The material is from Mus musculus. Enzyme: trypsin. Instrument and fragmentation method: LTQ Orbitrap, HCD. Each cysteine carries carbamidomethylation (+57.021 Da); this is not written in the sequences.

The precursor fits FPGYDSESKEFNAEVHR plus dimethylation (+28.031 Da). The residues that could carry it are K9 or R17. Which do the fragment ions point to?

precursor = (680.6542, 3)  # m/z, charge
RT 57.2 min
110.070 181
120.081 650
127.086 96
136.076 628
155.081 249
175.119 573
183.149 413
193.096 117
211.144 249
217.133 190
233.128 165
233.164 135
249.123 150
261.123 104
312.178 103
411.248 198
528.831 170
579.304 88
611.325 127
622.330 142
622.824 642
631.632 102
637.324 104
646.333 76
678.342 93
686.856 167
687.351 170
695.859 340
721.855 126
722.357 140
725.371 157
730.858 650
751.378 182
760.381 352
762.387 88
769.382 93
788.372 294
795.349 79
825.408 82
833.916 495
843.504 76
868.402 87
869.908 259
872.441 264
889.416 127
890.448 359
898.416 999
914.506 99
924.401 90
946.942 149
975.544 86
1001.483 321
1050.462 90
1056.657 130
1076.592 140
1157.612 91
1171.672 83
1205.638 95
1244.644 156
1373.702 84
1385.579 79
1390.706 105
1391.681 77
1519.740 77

y1 at 175.119, y7 at 872.441 and y8 at 1001.483 can be matched with the modification on K9, but not with it on R17. Site = K9; peptide = FPGYDSESK[Dimethyl]EFNAEVHR.

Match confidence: probable
Identified fragments:
110.07  imm(H)
120.08  imm(F)
127.09  internal PG-28
136.08  imm(Y)
155.08  internal PG
175.12  y1
217.13  a2
312.18  y2
411.25  y3
579.30  y9(2+)
611.33  y5
622.82  y10(2+)
631.63  y16(3+)
678.34  y11-18(2+)
687.35  y11(2+)
721.86  y12-18(2+)
722.36  y12-17(2+)
725.37  y6
730.86  y12(2+)
788.37  y13(2+)
869.91  y14(2+)
872.44  y7
889.42  y15-18(2+)
898.42  y15(2+)
946.94  y16(2+)
1001.48  y8
1157.61  y9
1244.64  y10
1373.70  y11